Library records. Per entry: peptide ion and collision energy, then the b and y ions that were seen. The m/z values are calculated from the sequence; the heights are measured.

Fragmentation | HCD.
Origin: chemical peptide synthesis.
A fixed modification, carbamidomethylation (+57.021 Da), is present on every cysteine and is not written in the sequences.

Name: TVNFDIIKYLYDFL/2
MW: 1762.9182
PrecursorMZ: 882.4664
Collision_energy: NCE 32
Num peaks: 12
132.102 10 y1
201.123 100 b2
279.170 75 y2
315.166 67 b3
462.235 25 b4
577.262 23 b5
690.346 25 b6
803.430 6 b7
961.503 34 y7
1074.587 19 y8
1094.588 36 b9
1207.672 20 b10

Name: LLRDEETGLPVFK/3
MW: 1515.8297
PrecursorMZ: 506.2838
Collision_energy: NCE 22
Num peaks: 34
147.113 4 y1
197.128 2 y3++
227.175 3 b2
245.655 26 y4++
249.655 1 b4++
294.181 9 y2
302.197 3 y5++
314.177 4 b5++
330.708 1 y6++
378.698 25 b6++
381.231 21 y7++
383.277 1 b3
393.250 2 y3
429.222 26 b7++
445.753 1 y8++
457.733 15 b8++
490.302 100 y4
498.303 3 b4
514.275 15 b9++
562.801 2 b10++
603.386 10 y5
612.335 1 b11++
627.346 10 b5
645.838 19 y11++
660.408 56 y6
685.869 1 b12++
702.380 17 y12++
756.389 30 b6
761.456 26 y7
857.436 4 b7
890.498 1 y8
914.458 33 b8
1027.542 9 b9
1223.663 1 b11

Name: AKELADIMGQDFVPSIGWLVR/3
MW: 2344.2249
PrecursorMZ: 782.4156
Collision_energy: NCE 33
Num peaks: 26
175.119 3 y1
200.139 2 b2
257.155 1 b5++
274.187 1 y2
329.182 1 b3
387.271 2 y3
442.266 3 b4
464.274 25 y8++
513.303 4 b5
513.808 1 y9++
529.271 1 b10++
573.351 3 y4
586.784 3 b11++
628.330 5 b6
630.372 14 y5
741.414 6 b7
743.456 9 y6
830.488 12 y7
872.455 5 b8
927.541 100 y8
1026.609 6 y9
1057.535 2 b10
1172.562 9 b11
1288.705 2 y11
1319.630 6 b12
1418.698 4 b13

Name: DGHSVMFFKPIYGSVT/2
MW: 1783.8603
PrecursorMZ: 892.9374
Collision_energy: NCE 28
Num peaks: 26
110.071 62 imm H
120.066 7 y1
219.134 19 y2
310.115 85 b3
363.187 7 y4
397.147 72 b4
496.215 100 b5
526.251 22 y5
627.255 93 b6
630.316 10 b11++
639.335 7 y6
711.847 12 b12++
736.388 76 y7
740.358 11 b13++
774.324 70 b7
783.874 40 b14++
833.408 27 b15++
864.483 40 y8
921.392 77 b8
1011.551 27 y9
1049.487 23 b9
1146.540 7 b10
1158.619 29 y10
1289.660 47 y11
1388.728 16 y12
1475.760 19 y13

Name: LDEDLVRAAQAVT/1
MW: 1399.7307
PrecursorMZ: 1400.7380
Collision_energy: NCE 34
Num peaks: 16
229.118 7 b2
358.161 6 b3
473.188 29 b4
586.272 18 b5
685.340 7 b6
716.405 8 y7
841.441 17 b7
912.479 3 b8
928.557 91 y9
983.516 6 b9
1043.584 21 y10
1111.574 6 b10
1172.627 100 y11
1182.611 13 b11
1281.680 22 b12
1287.654 4 y12

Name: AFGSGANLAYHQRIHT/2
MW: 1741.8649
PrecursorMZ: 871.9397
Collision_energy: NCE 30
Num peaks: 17
257.124 31 y2
526.310 20 y4
626.831 14 y10++
654.368 43 y5
687.339 23 b13++
718.352 25 b8
762.887 43 y14++
789.389 13 b9
791.427 73 y6
812.411 42 b15++
836.421 15 y15++
954.490 74 y7
1025.528 100 y8
1138.612 28 y9
1252.655 44 y10
1380.713 19 y12
1486.755 20 b14

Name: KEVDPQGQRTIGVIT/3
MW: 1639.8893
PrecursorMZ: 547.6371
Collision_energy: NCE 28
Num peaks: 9
120.066 34 y1
233.150 11 y2
357.213 2 b3
472.240 13 b4
570.294 2 b10++
626.836 5 b11++
655.347 29 b12++
704.881 100 b13++
761.423 38 b14++

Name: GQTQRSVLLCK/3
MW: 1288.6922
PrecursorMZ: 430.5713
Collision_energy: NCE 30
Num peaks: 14
147.113 27 y1
186.087 30 b2
267.159 4 y4++
307.143 70 y2
420.228 35 y3
438.260 9 y7++
502.289 21 y8++
533.312 45 y4
552.813 100 y9++
571.295 2 b5
632.380 2 y5
658.327 2 b6
719.412 6 y6
757.395 2 b7

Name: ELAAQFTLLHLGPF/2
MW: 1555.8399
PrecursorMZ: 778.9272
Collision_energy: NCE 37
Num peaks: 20
166.086 1 y1
243.134 100 b2
263.139 76 y2
314.171 52 b3
320.160 22 y3
385.208 10 b4
433.245 11 y4
513.267 3 b5
570.303 78 y5
660.335 1 b6
683.388 23 y6
696.388 1 b13++
761.383 1 b7
796.472 9 y7
874.467 2 b8
897.519 17 y8
1044.588 14 y9
1172.646 1 y10
1243.683 4 y11
1314.720 3 y12

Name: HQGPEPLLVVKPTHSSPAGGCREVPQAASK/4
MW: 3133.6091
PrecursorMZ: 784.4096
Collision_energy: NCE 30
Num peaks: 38
147.113 22 y1
234.145 25 y2
266.125 62 b2
305.182 11 y3
323.146 7 b3
376.219 12 y4
380.193 9 b7++
436.735 9 b8++
486.269 11 b9++
549.242 17 b5
580.281 14 y17+++
601.330 33 y6
602.328 12 b17+++
646.315 19 y19+++
689.013 13 y20+++
714.357 18 y14++
722.036 6 y21+++
759.378 30 b7
801.389 19 y16++
845.436 10 b24+++
862.799 28 y25+++
869.918 18 y17++
872.462 38 b8
920.442 8 y18++
938.164 5 y27+++
938.507 12 b18++
957.171 31 y28+++
968.968 100 y19++
971.531 33 b9
1033.016 21 y20++
1070.599 25 b10
1082.550 22 y21++
1132.084 14 y22++
1188.626 12 y23++
1259.616 6 y12
1427.706 17 y14
1514.738 7 y15
1601.770 7 y16

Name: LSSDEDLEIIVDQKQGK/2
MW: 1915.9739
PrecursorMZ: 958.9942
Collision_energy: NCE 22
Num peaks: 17
204.134 16 y2
332.193 15 y3
460.288 10 y4
588.346 96 y5
647.252 34 b6
703.373 60 y6
757.907 32 y13++
802.442 64 y7
858.936 15 y15++
889.379 26 b8
902.452 30 y16++
915.526 100 y8
1002.463 53 b9
1028.610 57 y9
1115.547 33 b10
1157.652 43 y10
1329.642 19 b12